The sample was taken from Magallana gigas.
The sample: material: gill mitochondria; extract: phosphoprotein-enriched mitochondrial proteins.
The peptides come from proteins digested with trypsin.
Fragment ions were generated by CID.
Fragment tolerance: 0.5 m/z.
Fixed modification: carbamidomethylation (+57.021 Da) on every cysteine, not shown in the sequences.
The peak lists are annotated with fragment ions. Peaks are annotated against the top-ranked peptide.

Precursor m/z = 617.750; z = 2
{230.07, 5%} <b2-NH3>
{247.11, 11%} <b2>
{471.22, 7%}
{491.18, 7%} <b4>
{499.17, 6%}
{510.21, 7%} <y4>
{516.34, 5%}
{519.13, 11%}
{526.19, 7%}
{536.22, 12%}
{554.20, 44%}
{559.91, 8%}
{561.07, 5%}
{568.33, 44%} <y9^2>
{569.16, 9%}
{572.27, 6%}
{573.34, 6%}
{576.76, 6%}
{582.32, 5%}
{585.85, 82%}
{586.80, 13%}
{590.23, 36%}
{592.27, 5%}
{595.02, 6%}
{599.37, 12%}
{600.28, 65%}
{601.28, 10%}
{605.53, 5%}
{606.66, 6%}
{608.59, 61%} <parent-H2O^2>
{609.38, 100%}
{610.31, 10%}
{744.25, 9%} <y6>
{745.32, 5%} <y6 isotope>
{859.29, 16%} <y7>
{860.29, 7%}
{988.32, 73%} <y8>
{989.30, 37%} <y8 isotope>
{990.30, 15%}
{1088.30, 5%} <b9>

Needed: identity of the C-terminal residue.
That is lysine (K).

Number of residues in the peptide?
10 residues long.

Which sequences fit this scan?
- VM[Oxidation]EDSM[Oxidation]YAEK, 0.99

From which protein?
Uncharacterized protein (A0A8W8M1D6), residues 426 to 435 (not unique: other genes encoding it, 3).